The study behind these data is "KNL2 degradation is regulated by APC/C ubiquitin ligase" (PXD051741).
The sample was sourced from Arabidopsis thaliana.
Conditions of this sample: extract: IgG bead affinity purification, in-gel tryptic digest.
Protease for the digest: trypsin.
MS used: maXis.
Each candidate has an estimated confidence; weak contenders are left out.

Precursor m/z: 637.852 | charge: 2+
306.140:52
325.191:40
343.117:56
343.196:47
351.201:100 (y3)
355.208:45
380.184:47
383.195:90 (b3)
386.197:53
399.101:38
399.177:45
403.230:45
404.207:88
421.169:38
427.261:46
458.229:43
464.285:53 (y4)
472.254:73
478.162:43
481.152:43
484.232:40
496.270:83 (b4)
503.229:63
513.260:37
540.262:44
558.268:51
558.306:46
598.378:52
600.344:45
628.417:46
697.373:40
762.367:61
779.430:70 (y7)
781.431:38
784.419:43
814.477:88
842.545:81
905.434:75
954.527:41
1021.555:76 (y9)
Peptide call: [Delta:H(2)C(2)]-VQEIVSEIFGK
ID confidence: 0.90
Calculated mass: 1273.6918 Da
Matched intensity: 21%
Backbone bonds with an ion: 5 of 10
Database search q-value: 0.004
Measured neutral mass: 1273.689 Da
Residues the ladder does not order: V1-Q2, V5-E7, F9-K11